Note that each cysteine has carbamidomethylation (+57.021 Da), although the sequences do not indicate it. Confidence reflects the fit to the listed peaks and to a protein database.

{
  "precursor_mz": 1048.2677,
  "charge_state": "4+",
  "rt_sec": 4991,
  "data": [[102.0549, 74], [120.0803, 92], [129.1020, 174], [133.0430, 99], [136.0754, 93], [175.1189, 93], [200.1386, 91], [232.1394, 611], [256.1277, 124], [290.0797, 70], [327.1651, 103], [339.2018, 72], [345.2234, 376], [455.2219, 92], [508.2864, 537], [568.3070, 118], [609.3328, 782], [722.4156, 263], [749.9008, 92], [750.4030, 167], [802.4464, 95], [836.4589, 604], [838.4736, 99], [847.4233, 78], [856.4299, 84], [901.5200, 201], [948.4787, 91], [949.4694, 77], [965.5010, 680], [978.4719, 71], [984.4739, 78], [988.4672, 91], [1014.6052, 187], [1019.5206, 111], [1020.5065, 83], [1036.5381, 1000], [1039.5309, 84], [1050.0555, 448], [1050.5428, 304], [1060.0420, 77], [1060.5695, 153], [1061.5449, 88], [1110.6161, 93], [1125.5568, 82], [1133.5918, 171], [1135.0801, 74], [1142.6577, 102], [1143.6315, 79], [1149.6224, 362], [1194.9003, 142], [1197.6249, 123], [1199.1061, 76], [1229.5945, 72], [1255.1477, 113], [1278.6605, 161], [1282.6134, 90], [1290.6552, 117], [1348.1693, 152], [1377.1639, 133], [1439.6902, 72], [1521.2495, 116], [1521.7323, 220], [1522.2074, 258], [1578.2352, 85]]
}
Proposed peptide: KAPIQTYVLGANNQETVKYFQDADGCELAENITYLGR
Reliability: very high, 99%
Molecular formula: C184H285N49O61S
Monoisotopic mass: 4189.0426 Da
Matched intensity: 66%
Bond coverage: 21 of 36
Protein match: CWF19-like protein 1 (CWF19L1, Q69YN2)
Position in protein: 62-98
Taxon: Homo sapiens
Neutral mass: 4189.042 Da
Fragment ions: {"102.0549": "imm. E", "120.0803": "imm. F", "133.0430": "imm. C(cam)", "136.0754": "imm. Y", "175.1189": "y1", "200.1386": "b2", "232.1394": "y2", "290.0797": "int. CE", "339.2018": "int. PIQ", "345.2234": "y3", "508.2864": "y4", "609.3328": "y5", "722.4156": "y6", "749.9008": "b14++", "750.4030": "b14++ M+1", "802.4464": "b7", "836.4589": "y7", "856.4299": "b16-NH3++", "901.5200": "b8", "948.4787": "y8-NH3", "965.5010": "y8", "1019.5206": "y9-NH3", "1036.5381": "y9", "1133.5918": "b20++", "1142.6577": "b11", "1149.6224": "y10", "1197.6249": "b21++", "1255.1477": "b22++", "1278.6605": "y11", "1282.6134": "b34+++", "1290.6552": "b23++", "1348.1693": "b24++"}

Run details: Organism(s): Homo sapiens. Sample details: extract: whole proteome; method: triplex SILAC (light/medium/heavy), basic reversed-phase fractionation, Q Exactive; silac mix: light lenalidomide 1 uM, medium lenalidomide 10 uM, heavy DMSO; fraction: 15. Proteins were digested with trypsin. Note that fragmentation was by HCD.